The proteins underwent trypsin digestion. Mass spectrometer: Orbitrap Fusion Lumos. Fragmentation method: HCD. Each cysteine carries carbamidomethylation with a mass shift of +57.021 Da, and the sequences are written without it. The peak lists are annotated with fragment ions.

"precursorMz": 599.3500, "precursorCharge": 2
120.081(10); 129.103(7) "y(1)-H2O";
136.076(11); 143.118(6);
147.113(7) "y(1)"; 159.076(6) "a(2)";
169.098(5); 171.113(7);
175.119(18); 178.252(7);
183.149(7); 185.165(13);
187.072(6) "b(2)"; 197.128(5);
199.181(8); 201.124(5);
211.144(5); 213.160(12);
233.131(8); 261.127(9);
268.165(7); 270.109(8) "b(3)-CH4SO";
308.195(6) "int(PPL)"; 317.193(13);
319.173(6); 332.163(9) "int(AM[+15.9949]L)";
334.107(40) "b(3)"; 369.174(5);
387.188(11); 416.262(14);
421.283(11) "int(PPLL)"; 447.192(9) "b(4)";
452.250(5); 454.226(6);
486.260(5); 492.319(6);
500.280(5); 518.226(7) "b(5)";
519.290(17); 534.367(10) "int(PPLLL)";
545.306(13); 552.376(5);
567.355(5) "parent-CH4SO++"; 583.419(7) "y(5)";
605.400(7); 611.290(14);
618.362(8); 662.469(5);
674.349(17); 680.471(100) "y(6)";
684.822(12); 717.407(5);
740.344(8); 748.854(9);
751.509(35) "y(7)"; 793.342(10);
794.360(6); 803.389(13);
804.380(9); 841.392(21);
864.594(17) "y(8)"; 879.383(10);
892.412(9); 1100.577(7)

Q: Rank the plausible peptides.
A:
  DAM[+15.9949]LAPPLLLK (firm, 99%)

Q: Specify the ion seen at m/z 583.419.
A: m/z 583.419: y(5), the last 5 residues (PLLLK), charge 1+.

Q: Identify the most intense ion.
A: m/z 680.471 = y(6); the last 6 residues (PPLLLK), charge 1+.

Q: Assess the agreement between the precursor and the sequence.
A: The calculated m/z equals 599.3492; accordingly, the error equals +1.3 ppm.